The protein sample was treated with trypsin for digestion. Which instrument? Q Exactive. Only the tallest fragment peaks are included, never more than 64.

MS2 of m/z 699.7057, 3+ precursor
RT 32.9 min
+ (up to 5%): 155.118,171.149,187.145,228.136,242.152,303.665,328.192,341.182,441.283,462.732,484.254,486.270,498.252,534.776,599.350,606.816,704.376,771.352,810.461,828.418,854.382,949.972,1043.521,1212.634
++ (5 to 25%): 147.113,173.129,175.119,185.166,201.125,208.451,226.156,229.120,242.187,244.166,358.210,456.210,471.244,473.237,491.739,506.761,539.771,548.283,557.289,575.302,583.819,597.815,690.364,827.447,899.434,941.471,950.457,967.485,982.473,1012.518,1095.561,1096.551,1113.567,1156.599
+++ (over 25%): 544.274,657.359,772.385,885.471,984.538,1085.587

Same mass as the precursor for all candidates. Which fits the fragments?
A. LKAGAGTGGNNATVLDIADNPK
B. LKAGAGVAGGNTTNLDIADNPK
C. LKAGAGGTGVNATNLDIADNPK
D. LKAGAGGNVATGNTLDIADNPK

Option A. Tally of matched b and y ions: 20 for A, 12 for B, 12 for C and 12 for D.

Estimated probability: 99%
Annotated peaks: 147.113 (y(1)+), 173.129 (internal TV-CO), 201.125 (internal TV), 226.156 (y(2)-H2O+), 229.120 (internal LD), 242.187 (b(2)+), 244.166 (y(2)+), 341.182 (y(3)-NH3+), 358.210 (y(3)+), 441.283 (b(5)+), 456.210 (y(4)-NH3+), 462.732 (b(11)-NH3++), 471.244 (b(11)++), 473.237 (y(4)+), 498.252 (b(12)-NH3++), 506.761 (b(12)++), 544.274 (y(5)+), 548.283 (b(13)-H2O++), 557.289 (b(13)++), 597.815 (b(14)-H2O++), 599.350 (b(7)+), 606.816 (b(14)++), 657.359 (y(6)+), 772.385 (y(7)+), 885.471 (y(8)+), 967.485 (b(21)-NH3++), 984.538 (y(9)+), 1012.518 (b(12)+), 1085.587 (y(10)+), 1095.561 (b(13)-H2O+), 1096.551 (b(13)-NH3+), 1113.567 (b(13)+), 1212.634 (b(14)+)